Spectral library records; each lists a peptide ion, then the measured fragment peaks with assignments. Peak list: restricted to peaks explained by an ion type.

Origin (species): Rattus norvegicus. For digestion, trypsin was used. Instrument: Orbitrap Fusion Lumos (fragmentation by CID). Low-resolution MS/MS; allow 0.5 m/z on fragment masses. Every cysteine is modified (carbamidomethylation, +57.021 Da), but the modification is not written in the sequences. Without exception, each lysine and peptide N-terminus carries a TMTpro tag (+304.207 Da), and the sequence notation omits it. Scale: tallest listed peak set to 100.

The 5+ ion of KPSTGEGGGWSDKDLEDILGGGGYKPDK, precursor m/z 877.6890
369.19 31 b_1^2
451.35 35 y_1
548.32 20 y_2-H2O or y_4^2
604.88 15 b_6^2
663.38 97 y_3
687.04 13 y_7^2
690.48 12 b_9^2
715.54 37 y_8^2
737.46 24 b_1
744.02 83 y_9^2
783.52 13 b_10^2
800.52 62 y_10^2
810.38 23 b_15^3
853.32 33 b_16^3
857.13 50 y_11^2
884.53 11 b_12^2
891.58 60 b_17^3
929.35 100 b_18^3
967.05 62 b_19^3
979.24 23 y_13^2
986.01 28 b_20^3
1035.75 52 y_14^2
1216.95 43 y_27^3
1309.59 13 y_16^2
Probability correct: 99%

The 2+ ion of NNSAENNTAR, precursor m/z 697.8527
347.31 6 y_3
419.31 24 b_1
444.21 7 y_4-NH3
461.23 8 y_4
533.23 20 b_2
558.29 14 y_5-NH3
575.28 100 y_5
576.21 14 y_5+i
620.36 21 b_3
663.51 8 a_4
673.39 11 b_4-H2O
688.74 38 parent-H2O^2
691.42 19 b_4
775.38 19 y_7
820.42 93 b_5
821.40 15 b_5+i
862.39 29 y_8
863.36 7 y_8+i
934.43 25 b_6
959.43 7 y_9-NH3
976.43 39 y_9
977.43 8 y_9+i
1048.48 21 b_7
1149.56 15 b_8
1202.57 10 b_9-H2O
1220.60 34 b_9
1221.57 15 b_9+i
Probability correct: 99%

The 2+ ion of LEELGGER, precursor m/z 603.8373
418.30 48 b_1 or y_4
531.28 100 y_5
547.31 62 b_2
548.38 18 b_2+i
594.81 77 parent-H2O^2
660.29 47 y_6
676.38 100 b_3
789.48 86 b_4 or y_7
846.53 24 b_5
903.47 25 b_6
1032.54 54 b_7
Probability correct: 95%

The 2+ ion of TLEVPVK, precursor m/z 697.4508
406.22 13 b_1
433.27 8 y_1-H2O
451.36 45 y_1
519.31 7 b_2
647.38 100 y_3
688.45 49 parent-H2O^2
719.47 12 a_4
746.53 24 y_4
747.48 68 b_4
748.43 10 b_4+i
943.62 18 b_6
944.53 8 b_6+i
988.68 9 y_6
Probability correct: 95%